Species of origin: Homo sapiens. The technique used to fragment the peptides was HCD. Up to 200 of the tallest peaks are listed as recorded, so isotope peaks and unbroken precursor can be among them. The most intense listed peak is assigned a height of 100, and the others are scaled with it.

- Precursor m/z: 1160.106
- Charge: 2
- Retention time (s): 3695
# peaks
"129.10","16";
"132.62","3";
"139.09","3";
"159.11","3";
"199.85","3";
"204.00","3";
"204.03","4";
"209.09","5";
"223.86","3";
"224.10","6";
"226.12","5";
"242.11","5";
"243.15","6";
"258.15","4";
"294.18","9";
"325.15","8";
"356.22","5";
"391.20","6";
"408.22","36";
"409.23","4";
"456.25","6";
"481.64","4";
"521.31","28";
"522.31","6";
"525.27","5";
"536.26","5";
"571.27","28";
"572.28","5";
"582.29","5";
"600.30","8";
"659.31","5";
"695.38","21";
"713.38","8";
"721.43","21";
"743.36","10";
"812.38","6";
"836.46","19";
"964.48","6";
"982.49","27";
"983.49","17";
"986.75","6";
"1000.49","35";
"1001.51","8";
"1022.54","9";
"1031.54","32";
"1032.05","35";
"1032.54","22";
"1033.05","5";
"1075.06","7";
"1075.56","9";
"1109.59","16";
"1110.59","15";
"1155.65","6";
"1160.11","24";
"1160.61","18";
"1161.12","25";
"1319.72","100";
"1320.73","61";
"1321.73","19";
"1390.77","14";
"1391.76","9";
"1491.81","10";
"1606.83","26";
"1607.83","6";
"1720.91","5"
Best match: VASPGSTIDTAPLSSVDSLINKF [firm, 99%]
Modified residues: none | Chemical formula: C102H167N25O36 | Calculated monoisotopic mass: 2318.2006 Da | Explained intensity: 78% | Backbone bonds with an ion: 13 of 22 | Measured neutral mass: 2318.197 Da
Peaks accounted for:
int(SPG-H2O) 224.10
int(SPG) 242.11
int(NK) 243.15
b3 258.15
y2 294.18
y3-NH3 391.20
y3 408.22
int(PGSTI) 456.25
y4 521.31
y4 iso1 522.31
int(PGSTID) 571.27
b7-H2O 582.29
b7 600.30
b8-H2O 695.38
b8 713.38
y6 721.43
y7 836.46
b11-H2O 982.49
b11 1000.49
y20²⁺ 1031.54
y20²⁺ iso1 1032.05
y21²⁺ 1075.06
y21²⁺ iso1 1075.56
y10 1109.59
y10 iso1 1110.59
prec²⁺ 1160.11
prec²⁺ iso1 1160.61
prec²⁺ iso2 1161.12
y12 1319.72
y12 iso1 1320.73
y12 iso2 1321.73
y13 1390.77
y14 1491.81
y15 1606.83
y15 iso1 1607.83